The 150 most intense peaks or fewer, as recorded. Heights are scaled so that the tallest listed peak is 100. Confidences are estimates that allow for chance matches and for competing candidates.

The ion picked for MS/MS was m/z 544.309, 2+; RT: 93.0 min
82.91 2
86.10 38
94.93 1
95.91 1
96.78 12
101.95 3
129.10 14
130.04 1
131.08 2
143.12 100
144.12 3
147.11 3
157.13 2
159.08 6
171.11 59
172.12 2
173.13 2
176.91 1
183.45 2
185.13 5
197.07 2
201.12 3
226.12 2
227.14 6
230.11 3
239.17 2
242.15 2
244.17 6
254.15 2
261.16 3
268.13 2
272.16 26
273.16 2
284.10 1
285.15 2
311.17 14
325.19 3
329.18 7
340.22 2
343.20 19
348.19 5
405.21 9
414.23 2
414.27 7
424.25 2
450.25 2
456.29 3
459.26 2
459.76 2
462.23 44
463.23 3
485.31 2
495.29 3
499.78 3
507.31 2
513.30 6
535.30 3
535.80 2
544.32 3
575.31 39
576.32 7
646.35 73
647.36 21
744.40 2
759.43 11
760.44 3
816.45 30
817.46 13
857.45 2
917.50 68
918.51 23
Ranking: {"AVTGIALGGSNK": 0.99}
Chemical formula: C46H82N14O16
Monoisotopic mass: 1086.6033 Da
Explained intensity: 91%
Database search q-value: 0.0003
Order not shown by the fragments: A1-V2
Fragment ions:
ion	m/z
Imm-L/I	86.10
y1-H2O	129.10
int TG-CO	131.08
a2	143.12
a2+i	144.12
y1	147.11
int IA-CO	157.13
int TG	159.08
b2	171.11
b2+i	172.12
int VT-CO	173.13
int IA	185.13
int VT	201.12
int GIA	242.15
a3	244.17
b3-H2O	254.15
y2	261.16
b3	272.16
b3+i	273.16
b4-H2O	311.17
b4	329.18
int TGIA	343.20
y3	348.19
y4	405.21
b5-H2O	424.25
y10-H2O^2	450.25
y10^2	459.26
y10^2+i	459.76
y5	462.23
y5+i	463.23
a6	485.31
b6-H2O	495.29
y11-H2O^2	499.78
b6	513.30
p-H2O^2	535.30
p-H2O^2+i	535.80
y6	575.31
y6+i	576.32
y7	646.35
y7+i	647.36
y8	759.43
y8+i	760.44
y9	816.45
y9+i	817.46
y10	917.50
y10+i	918.51

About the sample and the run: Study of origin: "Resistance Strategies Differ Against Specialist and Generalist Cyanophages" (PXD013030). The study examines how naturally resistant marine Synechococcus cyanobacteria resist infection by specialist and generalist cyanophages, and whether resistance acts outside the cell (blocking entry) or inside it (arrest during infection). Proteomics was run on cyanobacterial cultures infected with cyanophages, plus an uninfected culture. The sample: organism: Synechococcus; treatment: cyanophage infection. The protease used was trypsin. Precursors were fragmented using HCD; instrument: Q Exactive.